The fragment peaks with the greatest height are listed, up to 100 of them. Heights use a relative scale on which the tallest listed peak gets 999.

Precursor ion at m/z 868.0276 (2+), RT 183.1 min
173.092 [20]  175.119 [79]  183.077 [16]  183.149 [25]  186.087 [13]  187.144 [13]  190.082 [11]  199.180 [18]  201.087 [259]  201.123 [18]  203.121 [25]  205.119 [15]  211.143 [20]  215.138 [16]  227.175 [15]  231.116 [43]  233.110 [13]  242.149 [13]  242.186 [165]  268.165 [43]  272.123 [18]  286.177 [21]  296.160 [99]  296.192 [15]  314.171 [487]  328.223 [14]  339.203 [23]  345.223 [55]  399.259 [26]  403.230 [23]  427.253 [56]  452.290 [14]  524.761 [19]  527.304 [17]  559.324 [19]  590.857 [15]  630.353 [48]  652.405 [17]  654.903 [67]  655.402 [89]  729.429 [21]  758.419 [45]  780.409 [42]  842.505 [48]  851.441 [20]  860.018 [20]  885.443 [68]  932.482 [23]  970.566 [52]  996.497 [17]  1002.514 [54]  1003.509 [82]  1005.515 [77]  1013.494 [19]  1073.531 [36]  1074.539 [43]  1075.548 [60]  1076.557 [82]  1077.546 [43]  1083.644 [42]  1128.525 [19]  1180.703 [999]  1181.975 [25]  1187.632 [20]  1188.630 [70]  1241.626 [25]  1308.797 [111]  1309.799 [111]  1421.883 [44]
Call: EALLKPLQLVAGVVER, 99%
Formula: C79H139N21O22
Error: +0.2 ppm
Matched intensity: 71%
Bonds covered: 12 of 15
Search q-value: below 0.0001
Taxon: Pseudomonas aeruginosa
Order not fixed by the main ion series: E1-A2, G12-V13, V14-E15
Ions assigned:
1180.703 y(11)
314.171 b(3)
201.087 b(2)
242.186 int LK
1309.799 y(12) M+1
1308.797 y(12)
296.160 b(3)-H2O
655.402 y(12)++ M+1
175.119 y(1)
654.903 y(12)++
427.253 b(4)
970.566 y(9)
630.353 y(6)
842.505 y(8)
1421.883 y(13)
1083.644 y(10)
399.259 a(4)
183.149 int PL-CO
403.230 y(3)
339.203 int PLQ
729.429 y(7)
286.177 a(3)
173.092 a(2)
211.143 int PL
559.324 y(5)
199.180 int LL-CO
652.405 b(6)
183.077 b(2)-H2O
227.175 int LL
590.857 y(11)++
242.149 int LQ

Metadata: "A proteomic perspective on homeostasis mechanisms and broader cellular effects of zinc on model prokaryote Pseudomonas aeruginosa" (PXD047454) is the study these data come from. The sample was taken from Pseudomonas aeruginosa PAO1. Sample details: material: cells; medium: M9 minimal medium; time: 16 h (mid-log phase). The protein sample was treated with trypsin for digestion. Spectra were acquired on Q Exactive.